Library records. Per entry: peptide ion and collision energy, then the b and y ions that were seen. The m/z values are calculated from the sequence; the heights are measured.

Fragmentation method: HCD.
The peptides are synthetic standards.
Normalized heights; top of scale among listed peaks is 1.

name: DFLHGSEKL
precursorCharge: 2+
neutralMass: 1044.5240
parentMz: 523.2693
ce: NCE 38
mass_to_charge: [132.102,260.197,263.103,335.680,376.187,392.222,476.271,513.246,533.293,570.267,657.299,670.352,786.342]
height: [1.000,0.709,0.989,0.516,0.151,0.151,0.108,0.462,0.602,0.323,0.194,0.968,0.215]
label: ["y(1)","y(2)","b(2)","y(6) 2+","b(3)","y(7) 2+","y(4)","b(4)","y(5)","b(5)","b(6)","y(6)","b(7)"]

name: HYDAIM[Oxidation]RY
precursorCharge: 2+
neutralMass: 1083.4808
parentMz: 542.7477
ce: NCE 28
mass_to_charge: [182.081,301.130,338.182,416.156,452.211,474.218,485.218,487.194,598.302,600.278,669.339,747.313,784.366,947.429]
height: [0.030,0.980,0.030,0.170,0.090,0.020,0.070,0.080,0.070,0.080,0.270,0.030,1.000,0.760]
label: ["y(1)","b(2)","y(2)","b(3)","b(7) 2+","y(7) 2+","y(3)","b(4)","y(4)","b(5)","y(5)","b(6)","y(6)","y(7)"]

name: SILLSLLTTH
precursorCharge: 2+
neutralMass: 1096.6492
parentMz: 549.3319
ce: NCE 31
mass_to_charge: [156.077,201.123,257.124,314.207,358.172,392.732,427.292,449.274,471.256,514.324,584.340,671.372,784.456,897.540]
height: [0.210,1.000,0.220,0.730,0.310,0.010,0.100,0.020,0.240,0.020,0.190,0.880,0.530,0.530]
label: ["y(1)","b(2)","y(2)","b(3)","y(3)","y(7) 2+","b(4)","y(8) 2+","y(4)","b(5)","y(5)","y(6)","y(7)","y(8)"]

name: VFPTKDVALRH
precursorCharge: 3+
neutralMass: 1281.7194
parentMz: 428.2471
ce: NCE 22
mass_to_charge: [156.077,247.144,419.748,425.262,470.272,496.299,518.799,592.333,710.394]
height: [0.010,0.100,0.020,0.010,0.020,0.020,1.000,0.070,0.010]
label: ["y(1)","b(2)","y(7) 2+","y(3)","y(8) 2+","y(4)","y(9) 2+","y(10) 2+","y(6)"]

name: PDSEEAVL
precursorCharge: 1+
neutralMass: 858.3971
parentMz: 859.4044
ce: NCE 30
mass_to_charge: [213.087,300.119,429.162,558.204,629.241,728.310]
height: [0.310,0.320,0.360,0.450,1.000,0.260]
label: ["b(2)","b(3)","b(4)","b(5)","b(6)","b(7)"]

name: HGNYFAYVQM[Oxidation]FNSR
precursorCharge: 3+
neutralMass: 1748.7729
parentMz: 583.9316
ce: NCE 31
mass_to_charge: [175.119,195.088,262.151,309.131,310.135,335.652,345.653,376.194,399.682,427.185,449.216,472.194,523.262,619.262,670.298,690.299,798.356,853.363,897.425,952.431,1060.488,1080.490,1131.525]
height: [0.060,0.010,0.080,0.040,0.050,0.010,0.060,0.110,0.080,0.050,0.040,0.220,0.300,0.210,0.360,1.000,0.580,0.650,0.180,0.110,0.060,0.040,0.020]
label: ["y(1)","b(2)","y(2)","b(3)","b(5) 2+","y(5) 2+","b(6) 2+","y(3)","y(6) 2+","b(7) 2+","y(7) 2+","b(4)","y(4)","b(5)","y(5)","b(6)","y(6)","b(7)","y(7)","b(8)","y(8)","b(9)","y(9)"]

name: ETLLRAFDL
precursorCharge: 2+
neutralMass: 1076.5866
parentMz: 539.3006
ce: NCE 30
mass_to_charge: [132.102,231.098,247.129,344.182,394.197,424.255,613.367,621.336,684.404,734.420,831.472,847.504,946.499,948.551]
height: [0.766,0.286,0.909,0.065,0.026,0.052,0.078,0.922,0.078,0.857,0.312,1.000,0.390,0.117]
label: ["y(1)","b(2)","y(2)","b(3)","y(3)","y(7) 2+","b(5)","y(5)","b(6)","y(6)","b(7)","y(7)","b(8)","y(8)"]

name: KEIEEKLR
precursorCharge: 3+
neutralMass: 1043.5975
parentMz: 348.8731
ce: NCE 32
mass_to_charge: [175.119,208.653,258.145,273.174,288.203,337.695,371.229,394.237,416.298,458.759,500.271,545.341,674.383,787.467]
height: [0.620,0.050,0.050,0.020,1.000,0.030,0.080,0.080,0.490,0.030,0.040,0.520,0.870,0.040]
label: ["y(1)","y(3) 2+","b(2)","y(4) 2+","y(2)","y(5) 2+","b(3)","y(6) 2+","y(3)","y(7) 2+","b(4)","y(4)","y(5)","y(6)"]

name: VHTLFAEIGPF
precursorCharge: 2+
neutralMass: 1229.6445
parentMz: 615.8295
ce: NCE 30
mass_to_charge: [166.086,237.135,263.139,320.160,338.182,399.711,433.245,451.266,562.287,598.335,669.372,780.393,798.414,893.477,911.499,968.520]
height: [0.120,0.060,1.000,0.430,0.080,0.020,0.110,0.060,0.030,0.080,0.120,0.070,0.290,0.060,0.140,0.220]
label: ["y(1)","b(2)","y(2)","y(3)","b(3)","b(7) 2+","y(4)","b(4)","y(5)","b(5)","b(6)","y(7)","b(7)","y(8)","b(8)","b(9)"]

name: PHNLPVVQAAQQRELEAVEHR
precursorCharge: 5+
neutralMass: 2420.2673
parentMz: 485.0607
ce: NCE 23
mass_to_charge: [175.119,231.627,235.119,270.648,280.153,306.167,312.178,329.687,349.162,370.688,379.221,422.890,441.220,443.251,462.246,465.576,478.769,489.255,512.934,540.289,555.620,559.299,561.309,569.802,588.643,604.323,611.326,621.666,633.831,642.346,654.017,658.367,697.860,733.379,740.369,757.436,768.898,832.927,853.453]
height: [0.034,0.034,0.068,0.034,0.593,0.068,0.102,0.169,0.068,0.034,0.169,0.034,0.186,0.085,0.695,0.068,0.034,0.254,0.644,0.119,0.678,0.136,0.034,0.051,0.610,0.034,0.169,0.051,0.136,0.034,0.085,1.000,0.136,0.254,0.119,0.136,0.525,0.102,0.017]
label: ["y(1)","b(4) 2+","b(2)","y(4) 2+","b(5) 2+","y(5) 2+","y(2)","b(6) 2+","b(3)","y(6) 2+","b(7) 2+","y(10) 3+","y(3)","b(8) 2+","b(4)","y(11) 3+","b(9) 2+","y(12) 3+","y(13) 3+","y(4)","y(14) 3+","b(5)","b(15) 3+","y(9) 2+","y(15) 3+","b(16) 3+","y(5)","y(16) 3+","y(10) 2+","b(12) 2+","y(17) 3+","b(6)","y(11) 2+","y(12) 2+","y(6)","b(7)","y(13) 2+","y(14) 2+","y(7)"]